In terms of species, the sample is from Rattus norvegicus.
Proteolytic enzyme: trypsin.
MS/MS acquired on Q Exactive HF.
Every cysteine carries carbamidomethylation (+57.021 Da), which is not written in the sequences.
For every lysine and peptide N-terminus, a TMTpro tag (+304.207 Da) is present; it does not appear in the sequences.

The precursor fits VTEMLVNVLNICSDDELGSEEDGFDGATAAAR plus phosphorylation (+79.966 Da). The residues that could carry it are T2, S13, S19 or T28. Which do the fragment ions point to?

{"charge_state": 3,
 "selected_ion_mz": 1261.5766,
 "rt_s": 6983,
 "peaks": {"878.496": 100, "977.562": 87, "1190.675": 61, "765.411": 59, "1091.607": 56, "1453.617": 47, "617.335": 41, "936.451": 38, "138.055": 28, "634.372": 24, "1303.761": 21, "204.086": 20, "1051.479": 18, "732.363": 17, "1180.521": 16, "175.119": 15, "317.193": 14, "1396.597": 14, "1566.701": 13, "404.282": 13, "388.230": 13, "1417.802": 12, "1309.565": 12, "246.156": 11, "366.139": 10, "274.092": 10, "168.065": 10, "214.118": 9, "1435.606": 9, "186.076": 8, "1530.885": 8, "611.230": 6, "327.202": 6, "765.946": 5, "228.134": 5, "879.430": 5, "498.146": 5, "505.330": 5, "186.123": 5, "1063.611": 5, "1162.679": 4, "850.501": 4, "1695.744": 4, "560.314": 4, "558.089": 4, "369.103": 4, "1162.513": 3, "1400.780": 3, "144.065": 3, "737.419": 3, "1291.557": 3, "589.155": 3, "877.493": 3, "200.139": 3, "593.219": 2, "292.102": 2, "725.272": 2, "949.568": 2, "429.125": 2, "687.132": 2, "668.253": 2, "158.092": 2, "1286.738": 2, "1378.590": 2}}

S13 bears the modification, and the peptide is VTEMLVNVLNICS[+79.9663]DDELGSEEDGFDGATAAAR. Looking at y14+ at 1396.597, y15+ at 1453.617 and y16+ at 1566.701, the match is with S13, not with S19. b5+ at 878.496, b6+ at 977.562 and b8+ at 1190.675: consistent with S13, not with T2. Ion(s) y7+ at 617.335, y10+ at 936.451 and y15+ at 1453.617: match for S13, no match for T28.

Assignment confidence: very strong
Annotation:
158.09	y1-NH3+
175.12	y1+
186.12	VN-CO internal
200.14	LN-CO internal
214.12	VN internal
228.13	LN internal
246.16	y2+
317.19	y3+
327.20	LVN internal
388.23	y4+
404.28	b1+
505.33	b2+
558.09	CS[+79.9663]DD internal
560.31	y6+
617.34	y7+
634.37	b3+
732.36	y8+
737.42	a4+
765.41	b4+
850.50	a5+
878.50	b5+
879.43	y9+
936.45	y10+
949.57	a6+
977.56	b6+
1051.48	y11+
1063.61	a7+
1091.61	b7+
1162.51	y12-H2O+
1162.68	a8+
1180.52	y12+
1190.68	b8+
1286.74	b9-NH3+
1291.56	y13-H2O+
1303.76	b9+
1309.57	y13+
1378.59	y14-H2O+
1396.60	y14+
1400.78	b10-NH3+
1417.80	b10+
1435.61	y15-H2O+
1453.62	y15+
1530.89	b11+
1566.70	y16+
1695.74	y17+